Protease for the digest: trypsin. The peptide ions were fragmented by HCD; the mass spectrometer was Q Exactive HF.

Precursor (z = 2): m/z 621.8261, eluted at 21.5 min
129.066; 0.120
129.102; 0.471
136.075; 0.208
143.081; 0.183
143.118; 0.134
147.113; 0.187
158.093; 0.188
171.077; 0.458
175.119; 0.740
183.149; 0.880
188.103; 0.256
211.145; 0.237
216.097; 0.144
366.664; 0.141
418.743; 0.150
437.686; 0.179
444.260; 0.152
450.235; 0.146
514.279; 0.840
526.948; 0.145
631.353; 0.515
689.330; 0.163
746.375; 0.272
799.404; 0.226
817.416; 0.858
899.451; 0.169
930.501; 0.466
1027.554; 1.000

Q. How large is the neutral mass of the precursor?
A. A neutral mass of 1241.638 Da follows from (m/z − 1.00728) × 2.

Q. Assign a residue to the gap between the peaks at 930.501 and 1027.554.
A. The gap equals 97.053 and corresponds to proline (P), which has a residue mass of 97.053.

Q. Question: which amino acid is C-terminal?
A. It is lysine (K).

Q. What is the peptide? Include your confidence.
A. NTPLADAEGARK
Confidence: high

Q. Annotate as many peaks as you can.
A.
  129.066 int(GA)
  129.102 y1-H2O
  147.113 y1
  183.149 int(PL-CO)
  188.103 a2
  211.145 int(PL)
  216.097 b2
  514.279 y10²⁺
  631.353 y6
  746.375 y7
  799.404 y8-H2O
  817.416 y8
  930.501 y9
  1027.554 y10

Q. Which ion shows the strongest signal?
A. mz=1027.554; ion=y10; description=the last 10 residues (PLADAEGARK), charge 1+

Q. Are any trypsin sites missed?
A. 1 in total, after R11.

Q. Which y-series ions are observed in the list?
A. y1, y6, y7, y8, y9 and y10.